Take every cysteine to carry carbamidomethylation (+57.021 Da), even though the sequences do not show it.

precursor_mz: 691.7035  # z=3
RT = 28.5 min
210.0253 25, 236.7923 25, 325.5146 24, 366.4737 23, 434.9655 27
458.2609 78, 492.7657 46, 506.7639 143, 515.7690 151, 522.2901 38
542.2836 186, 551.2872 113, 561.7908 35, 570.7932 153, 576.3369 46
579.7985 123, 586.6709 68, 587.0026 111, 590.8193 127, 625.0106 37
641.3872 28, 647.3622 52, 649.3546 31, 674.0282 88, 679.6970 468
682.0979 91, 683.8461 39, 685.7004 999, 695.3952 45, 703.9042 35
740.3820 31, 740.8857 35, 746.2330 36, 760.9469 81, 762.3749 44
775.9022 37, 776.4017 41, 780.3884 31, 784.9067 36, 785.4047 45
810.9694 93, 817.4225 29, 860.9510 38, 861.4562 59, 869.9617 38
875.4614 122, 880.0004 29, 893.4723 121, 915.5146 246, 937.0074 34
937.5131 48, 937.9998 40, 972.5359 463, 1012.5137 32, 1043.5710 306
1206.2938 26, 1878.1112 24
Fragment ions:
- y6, 576.3369
- y9 +PEI, 915.5146
- y9 2+, 458.2609
- y10 +G, 972.5359
- y11 +A, 1043.5710
- y11 2+, 522.2901
- y12 2+ +H, 590.8193
- y13 2+ +L, 647.3622
- y14 2+ +L, 703.9042
- y16 2+ +TL, 810.9694
- y17 3+ +H, 586.6709
- y18 2+ +D, 937.0074
- y18 3+, 625.0106
- b7, 780.3884
- b8 +L, 893.4723
- b9 2+ +H, 515.7690
- b10 2+ +A, 551.2872
- b11 2+ +G, 579.7985
- b15 2+, 784.9067
- b17 2+ +VA, 869.9617
- y14-NH3 2+, 695.3952
- b7-H2O, 762.3749
- b8-H2O, 875.4614
- b9-H2O, 1012.5137
- b9-H2O 2+, 506.7639
- b10-H2O 2+, 542.2836
- b11-H2O 2+, 570.7932
- b13-H2O 2+, 683.8461
- b14-H2O 2+, 740.3820
- b15-H2O 2+, 775.9022
- b17-H2O 2+, 860.9510
- p-H2O 3+, 685.7004
- y17 3+ iso1, 587.0026
- b14-H2O 2+ iso1, 740.8857
- b15-H2O 2+ iso1, 776.4017
- b15 2+ iso1, 785.4047
- b17-H2O 2+ iso1, 861.4562
- y18 2+ iso1, 937.5131
Match: EADHTLLLHAGPEIAVASTK (confidence 99%)
Calculated mass: 2072.0902 Da; Error: -0.7 ppm; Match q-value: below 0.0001; Protein's organism: Staphylococcus aureus; Order taken from the database: E1-A2, T5-L6, P12-I14, V16-A17, S18-K20

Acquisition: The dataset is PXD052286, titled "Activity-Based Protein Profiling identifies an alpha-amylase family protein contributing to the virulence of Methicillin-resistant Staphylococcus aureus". The sample analysed here came from Staphylococcus aureus. The sample: strain: USA300 JE2; material: cells; medium: tryptic soy agar with 100 mM MgCl2; time: 24 h growth; extract: streptavidin enrichment of probe-labelled proteins. Peptides were generated by digestion with trypsin. Note that the data were acquired on LTQ Orbitrap with CID fragmentation.